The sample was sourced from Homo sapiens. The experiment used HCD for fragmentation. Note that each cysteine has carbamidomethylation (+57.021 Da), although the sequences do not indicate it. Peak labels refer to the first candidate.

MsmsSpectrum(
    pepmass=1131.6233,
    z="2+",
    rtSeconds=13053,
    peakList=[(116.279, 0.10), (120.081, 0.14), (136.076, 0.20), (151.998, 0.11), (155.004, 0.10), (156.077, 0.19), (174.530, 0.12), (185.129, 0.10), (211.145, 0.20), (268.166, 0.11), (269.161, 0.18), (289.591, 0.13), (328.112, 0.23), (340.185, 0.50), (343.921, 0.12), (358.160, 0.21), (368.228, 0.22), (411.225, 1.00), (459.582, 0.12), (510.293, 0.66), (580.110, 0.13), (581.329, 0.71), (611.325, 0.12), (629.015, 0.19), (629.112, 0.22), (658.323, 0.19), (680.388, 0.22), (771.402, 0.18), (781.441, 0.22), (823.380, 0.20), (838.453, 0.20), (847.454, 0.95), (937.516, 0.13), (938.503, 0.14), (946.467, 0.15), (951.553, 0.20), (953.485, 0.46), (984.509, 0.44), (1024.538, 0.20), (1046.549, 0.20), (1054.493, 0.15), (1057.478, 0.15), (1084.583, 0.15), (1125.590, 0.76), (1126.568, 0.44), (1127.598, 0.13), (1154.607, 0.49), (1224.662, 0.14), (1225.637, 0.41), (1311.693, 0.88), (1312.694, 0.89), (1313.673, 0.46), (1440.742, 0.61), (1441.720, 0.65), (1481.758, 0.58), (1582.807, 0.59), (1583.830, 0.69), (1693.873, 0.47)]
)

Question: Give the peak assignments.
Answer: [(156.077, "y_1 +H"), (269.161, "y_2 +L"), (368.228, "y_3 +V"), (937.516, "y_9"), (1024.538, "y_10 +S"), (1125.590, "y_11 +T"), (1224.662, "y_12 +V"), (1311.693, "y_13 +S"), (268.166, "b_3 +AVP"), (510.293, "b_5 +LE"), (581.329, "b_6 +A"), (680.388, "b_7 +V"), (781.441, "b_8 +T"), (951.553, "b_10 +GL"), (340.185, "internal-PLE"), (411.225, "internal-PLEA"), (1312.694, "y_13 isotope")]

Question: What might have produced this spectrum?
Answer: AVPLEAVTGLSVTSGGDQLVVLH, firm, 99%